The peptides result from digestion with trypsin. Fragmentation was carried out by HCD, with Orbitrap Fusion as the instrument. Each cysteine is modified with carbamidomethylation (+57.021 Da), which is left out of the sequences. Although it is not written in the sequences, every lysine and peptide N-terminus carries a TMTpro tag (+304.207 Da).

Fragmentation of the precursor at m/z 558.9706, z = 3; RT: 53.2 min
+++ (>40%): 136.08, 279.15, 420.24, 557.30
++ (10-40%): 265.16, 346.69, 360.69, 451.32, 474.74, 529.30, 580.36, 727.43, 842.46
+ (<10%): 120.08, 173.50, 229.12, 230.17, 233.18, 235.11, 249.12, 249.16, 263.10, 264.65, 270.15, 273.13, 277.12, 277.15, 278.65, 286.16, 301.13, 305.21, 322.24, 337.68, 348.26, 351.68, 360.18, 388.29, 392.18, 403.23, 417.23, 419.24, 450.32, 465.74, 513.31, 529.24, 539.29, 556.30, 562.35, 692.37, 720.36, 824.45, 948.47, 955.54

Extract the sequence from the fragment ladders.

Precursor: m/z 558.9706; charge: 3+; neutral mass: 1673.890 Da.

Here is the y series, read from the C-terminus and starting from water plus a proton (19.018):
y1 451.32: +432.30 = K(+304.21)
y2 580.36: +129.04 = E
y3 727.43: +147.07 = F
y4 842.46: +115.03 = D
y5 955.54: +113.08 = L/I
Between the last y ion and the whole peptide (MH+): 719.36 = an open gap

From the N-terminus, the b series, with one proton (1.007) as its origin:
b1 420.24: +419.23 = D with the terminal +304.21
b2 557.30: +137.06 = H
b3 720.36: +163.06 = Y
b5 948.47: +228.11 = possibly D + L/I, or E + V, or M + P (order not shown)
From the end of the b ladder to the whole peptide (MH+, less water): 708.42 = an open gap

The matched peptide is DHYLDFEK, calculated mass 1673.891 Da. Caveat: nothing in these steps tells L from I.

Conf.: 0.99
Peak assignments: 136.08: Y immonium | 557.30: b2 | 420.24: b1 | 279.15: b2²⁺ | 451.32: y1 | 474.74: b5²⁺ | 360.69: b3²⁺ | 529.30: a2 | 580.36: y2 | 842.46: y4 | 727.43: y3 | 120.08: F immonium | 249.16: internal-YL-CO | 720.36: b3 | 305.21: cleaved tag | 235.11: internal-DF-CO | 539.29: b2-H2O | 562.35: y2-H2O | 692.37: a3 | 955.54: y5 | 392.18: internal-YLD | 948.47: b5 | 417.23: b4²⁺ | 249.12: internal-FE-CO | 277.15: internal-YL | 301.13: internal-HY | 229.12: internal-LD | 465.74: b5-H2O²⁺ | 529.24: internal-HYLD | 270.15: b2-H2O²⁺ | 824.45: y4-H2O | 263.10: internal-DF | 351.68: b3-H2O²⁺ | 273.13: internal-HY-CO | 277.12: internal-FE